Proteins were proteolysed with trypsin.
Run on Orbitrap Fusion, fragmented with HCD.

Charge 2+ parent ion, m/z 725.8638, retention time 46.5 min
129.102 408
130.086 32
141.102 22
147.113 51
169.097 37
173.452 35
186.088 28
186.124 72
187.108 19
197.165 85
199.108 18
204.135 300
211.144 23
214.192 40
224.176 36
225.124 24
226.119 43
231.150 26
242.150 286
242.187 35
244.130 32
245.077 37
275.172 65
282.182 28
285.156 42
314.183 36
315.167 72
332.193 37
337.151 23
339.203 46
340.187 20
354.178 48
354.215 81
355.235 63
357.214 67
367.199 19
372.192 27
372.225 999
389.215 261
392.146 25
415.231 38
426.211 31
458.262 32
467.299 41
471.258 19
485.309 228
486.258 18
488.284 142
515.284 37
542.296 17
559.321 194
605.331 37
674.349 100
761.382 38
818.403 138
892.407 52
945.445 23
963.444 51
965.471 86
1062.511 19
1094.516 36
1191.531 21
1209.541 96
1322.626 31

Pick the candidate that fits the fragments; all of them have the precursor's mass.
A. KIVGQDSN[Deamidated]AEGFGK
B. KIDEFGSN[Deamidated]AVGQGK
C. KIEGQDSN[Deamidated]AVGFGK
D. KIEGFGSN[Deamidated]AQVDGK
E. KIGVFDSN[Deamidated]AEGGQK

B, namely KIDEFGSN[Deamidated]AVGQGK. Matching b and y ions: 5 for A, 19 for B, 5 for C, 5 for D and 8 for E.

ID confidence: near certain, 99%
Matched peaks: 129.102 = y1-H2O, 130.086 = y1-NH3, 147.113 = y1, 186.088 = int GQ, 186.124 = y2-H2O, 187.108 = y2-NH3, 204.135 = y2, 214.192 = a2, 224.176 = b2-H2O, 242.187 = b2, 245.077 = int DE, 285.156 = int VGQ, 314.183 = y3-H2O, 315.167 = y3-NH3, 332.193 = y3, 339.203 = b3-H2O, 340.187 = b3-NH3, 357.214 = b3, 372.192 = y4-NH3, 389.215 = y4, 392.146 = int DEF, 458.262 = a4, 471.258 = y5-NH3, 486.258 = b4, 488.284 = y5, 542.296 = y6-NH3, 559.321 = y6, 674.349 = y7, 761.382 = y8, 818.403 = y9, 892.407 = b8, 963.444 = b9, 965.471 = y10, 1062.511 = b10, 1094.516 = y11, 1191.531 = y12-H2O, 1209.541 = y12, 1322.626 = y13